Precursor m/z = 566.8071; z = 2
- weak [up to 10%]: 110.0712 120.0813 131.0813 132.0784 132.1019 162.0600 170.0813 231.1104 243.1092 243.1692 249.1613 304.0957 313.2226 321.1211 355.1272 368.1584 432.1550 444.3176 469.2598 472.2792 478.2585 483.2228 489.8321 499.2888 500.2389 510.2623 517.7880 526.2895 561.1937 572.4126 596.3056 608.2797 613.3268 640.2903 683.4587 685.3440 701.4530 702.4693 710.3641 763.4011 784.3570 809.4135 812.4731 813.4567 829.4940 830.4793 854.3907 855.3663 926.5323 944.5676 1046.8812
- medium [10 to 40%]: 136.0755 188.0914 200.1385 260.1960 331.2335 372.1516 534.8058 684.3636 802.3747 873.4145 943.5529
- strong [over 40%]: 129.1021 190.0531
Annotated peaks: y1 +L (132.1019) | y2 +K (260.1960) | y3 +A (331.2335) | y4 +L (444.3176) | y5 +K (572.4126) | y6 +E (701.4530) | y8 +NQ (943.5529) | y8(2+) (472.2792) | b1 +(+42.01)-M(+15.99) (190.0531) | b2 +N (304.0957) | b3 +Q (432.1550) | b4 +E (561.1937) | b6 +KL (802.3747) | b7 +A (873.4145) | y2-17 (243.1692) | y3-18 (313.2226) | y8-17 (926.5323) | b3-64 (368.1584) | b6-18 (784.3570) | b7-64 (809.4135) | a1 (162.0600) | precursor-64(2+) (534.8058) | int NQE (372.1516) | int QEKL (499.2888)
Putative peptide: (+42.01)-M(+15.99)NQEKLAKL (almost certain, 99%)
Chemical formula: C48H85N13O16S | Precursor mass error: +3.4 ppm | Share of listed intensity explained: 46% | Stretches of unproven order: none

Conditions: Species of origin: Homo sapiens. How were the ions fragmented? By HCD.